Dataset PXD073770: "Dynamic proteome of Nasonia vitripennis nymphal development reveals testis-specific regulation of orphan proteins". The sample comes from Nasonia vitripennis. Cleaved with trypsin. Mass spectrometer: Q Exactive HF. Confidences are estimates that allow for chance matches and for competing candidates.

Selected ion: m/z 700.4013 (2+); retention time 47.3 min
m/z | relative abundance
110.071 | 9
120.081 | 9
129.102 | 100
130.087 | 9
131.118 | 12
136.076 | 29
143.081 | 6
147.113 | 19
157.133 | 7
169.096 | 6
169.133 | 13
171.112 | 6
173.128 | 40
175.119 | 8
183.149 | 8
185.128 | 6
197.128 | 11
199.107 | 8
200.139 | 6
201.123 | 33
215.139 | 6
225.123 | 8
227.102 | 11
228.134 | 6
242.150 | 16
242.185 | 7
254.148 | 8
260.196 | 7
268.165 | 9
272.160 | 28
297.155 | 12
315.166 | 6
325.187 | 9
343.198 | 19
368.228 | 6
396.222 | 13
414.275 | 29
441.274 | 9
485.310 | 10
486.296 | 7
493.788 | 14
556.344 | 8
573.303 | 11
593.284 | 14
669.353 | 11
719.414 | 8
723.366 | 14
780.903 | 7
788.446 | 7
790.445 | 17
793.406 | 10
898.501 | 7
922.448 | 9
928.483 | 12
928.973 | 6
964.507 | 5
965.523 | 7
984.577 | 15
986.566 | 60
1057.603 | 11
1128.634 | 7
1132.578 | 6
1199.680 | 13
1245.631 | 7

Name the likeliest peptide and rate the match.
{"TVAAAPVAYAAPVAK": "99%"}

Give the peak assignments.
* 129.10 = y1-H2O
* 986.57 = y10
* 173.13 = a2
* 201.12 = b2
* 136.08 = Y immonium
* 414.28 = y4
* 272.16 = b3
* 343.20 = b4
* 147.11 = y1
* 790.45 = y8
* 493.79 = y10²⁺
* 169.13 = int(PV-CO)
* 1199.68 = y13
* 396.22 = b5-H2O
* 573.30 = int(PVAYAA)
* 197.13 = int(PV)
* 1057.60 = y11
* 485.31 = y5
* 325.19 = b4-H2O
* 268.17 = int(APV)
* 130.09 = y1-NH3
* 556.34 = y6
* 719.41 = y7
* 254.15 = b3-H2O
* 1128.63 = y12
* 171.11 = int(VA)
* 143.08 = int(AA)
* 200.14 = y2-H2O
* 169.10 = int(AP)
Probably mixed in: LQPGPKEDVPLESLSTNGSK [z=3] - b2 242.15, y8 793.41, y9 922.45, b9 964.51, y11 1132.58